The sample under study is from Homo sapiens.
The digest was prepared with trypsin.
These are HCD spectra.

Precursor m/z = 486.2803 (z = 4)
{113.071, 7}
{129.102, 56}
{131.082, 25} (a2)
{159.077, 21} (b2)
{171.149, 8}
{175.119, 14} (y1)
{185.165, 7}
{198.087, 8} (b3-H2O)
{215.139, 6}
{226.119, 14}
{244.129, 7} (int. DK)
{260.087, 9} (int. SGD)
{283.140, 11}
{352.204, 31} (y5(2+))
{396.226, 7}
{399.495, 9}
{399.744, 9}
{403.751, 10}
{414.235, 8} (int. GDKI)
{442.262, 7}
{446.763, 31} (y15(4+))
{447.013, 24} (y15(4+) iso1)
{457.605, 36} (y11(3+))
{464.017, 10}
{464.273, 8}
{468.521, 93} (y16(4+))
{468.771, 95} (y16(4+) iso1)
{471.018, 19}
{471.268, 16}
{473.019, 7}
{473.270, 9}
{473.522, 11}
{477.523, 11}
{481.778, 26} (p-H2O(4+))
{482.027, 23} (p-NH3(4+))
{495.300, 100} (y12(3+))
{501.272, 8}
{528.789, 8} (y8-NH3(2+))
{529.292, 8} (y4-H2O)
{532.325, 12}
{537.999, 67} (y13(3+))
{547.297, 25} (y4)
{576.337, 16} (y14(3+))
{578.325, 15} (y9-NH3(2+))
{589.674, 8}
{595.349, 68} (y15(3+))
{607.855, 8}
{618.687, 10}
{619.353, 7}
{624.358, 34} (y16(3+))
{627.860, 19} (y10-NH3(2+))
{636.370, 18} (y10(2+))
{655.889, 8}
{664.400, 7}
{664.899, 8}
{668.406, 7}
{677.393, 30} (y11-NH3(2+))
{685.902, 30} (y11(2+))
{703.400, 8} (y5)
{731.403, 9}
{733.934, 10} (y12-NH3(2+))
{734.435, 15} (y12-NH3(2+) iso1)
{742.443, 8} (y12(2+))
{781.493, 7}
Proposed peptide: ASGDKIVVVVRDRPFQR (confidence 0.99)
Mods: none; Elemental formula: C85H144N28O24; Mass error: +0.7 ppm; Protein's organism: Homo sapiens; Order not shown by the fragments: V8-D12, P14-Q16